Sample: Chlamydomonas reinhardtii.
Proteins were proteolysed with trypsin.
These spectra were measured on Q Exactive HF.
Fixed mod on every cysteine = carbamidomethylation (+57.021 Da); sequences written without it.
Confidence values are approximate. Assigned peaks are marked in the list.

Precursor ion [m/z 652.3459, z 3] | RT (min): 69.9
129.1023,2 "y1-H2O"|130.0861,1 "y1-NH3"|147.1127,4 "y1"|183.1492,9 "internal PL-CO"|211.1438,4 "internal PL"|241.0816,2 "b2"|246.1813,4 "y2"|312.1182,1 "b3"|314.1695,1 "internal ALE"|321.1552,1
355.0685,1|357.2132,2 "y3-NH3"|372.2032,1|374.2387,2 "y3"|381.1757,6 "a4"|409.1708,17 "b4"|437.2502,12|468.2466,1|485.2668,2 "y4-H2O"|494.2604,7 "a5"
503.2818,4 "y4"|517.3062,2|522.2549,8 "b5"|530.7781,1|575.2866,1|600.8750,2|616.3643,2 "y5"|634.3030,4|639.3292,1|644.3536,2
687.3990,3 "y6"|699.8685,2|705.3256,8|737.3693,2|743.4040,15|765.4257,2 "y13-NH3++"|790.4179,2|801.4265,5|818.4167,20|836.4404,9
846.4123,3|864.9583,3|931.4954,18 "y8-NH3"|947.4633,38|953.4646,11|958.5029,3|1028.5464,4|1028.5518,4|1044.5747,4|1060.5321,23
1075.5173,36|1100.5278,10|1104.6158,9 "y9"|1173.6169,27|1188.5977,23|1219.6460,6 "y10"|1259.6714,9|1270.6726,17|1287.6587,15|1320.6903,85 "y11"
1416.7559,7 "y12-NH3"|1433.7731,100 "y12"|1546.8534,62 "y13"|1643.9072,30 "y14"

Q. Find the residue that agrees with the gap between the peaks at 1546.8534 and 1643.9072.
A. The gap is 97.0538, which matches proline (P), residue mass 97.0528.

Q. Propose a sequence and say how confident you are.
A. [-17.0265]-QEAPLITDRFNALEQVK [99%]
Probable co-eluting peptide: DLDAGRLPDFLPETAAVR/3 at m/z 652.68, with y5 517.31, y7 743.40, b9 953.46, b10 1100.53